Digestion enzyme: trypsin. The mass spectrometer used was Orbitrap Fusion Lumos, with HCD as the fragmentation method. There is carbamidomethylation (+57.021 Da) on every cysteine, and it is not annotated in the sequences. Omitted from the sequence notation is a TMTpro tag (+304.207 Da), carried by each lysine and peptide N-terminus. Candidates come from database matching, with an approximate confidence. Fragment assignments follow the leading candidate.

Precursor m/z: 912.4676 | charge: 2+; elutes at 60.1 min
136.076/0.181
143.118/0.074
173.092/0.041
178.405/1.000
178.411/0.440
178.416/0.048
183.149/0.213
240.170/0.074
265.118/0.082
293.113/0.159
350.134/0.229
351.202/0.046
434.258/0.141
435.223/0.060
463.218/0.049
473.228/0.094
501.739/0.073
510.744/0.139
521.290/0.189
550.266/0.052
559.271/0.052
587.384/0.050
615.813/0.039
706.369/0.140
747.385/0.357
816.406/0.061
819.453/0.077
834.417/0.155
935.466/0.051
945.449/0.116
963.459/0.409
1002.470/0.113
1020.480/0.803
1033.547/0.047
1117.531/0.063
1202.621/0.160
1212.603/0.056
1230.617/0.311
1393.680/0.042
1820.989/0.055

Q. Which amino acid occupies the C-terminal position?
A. Leucine or isoleucine, symbol L/I.

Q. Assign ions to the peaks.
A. 1020.480 b7 | 963.459 b6 | 747.385 b4 | 1230.617 b9 | 350.134 internal-YEG | 521.290 b2 | 136.076 immonium Y | 1202.621 a9 | 293.113 internal-YE | 834.417 b5 | 434.258 b1 | 945.449 b6-H2O | 1002.470 b7-H2O | 265.118 internal-YE-CO | 1117.531 b8 | 816.406 b5-H2O | 1212.603 b9-H2O | 935.466 a6 | 463.218 internal-IYEG | 1393.680 b10

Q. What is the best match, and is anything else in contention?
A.
  ESPESEGPIYEGLI [secure, 99%]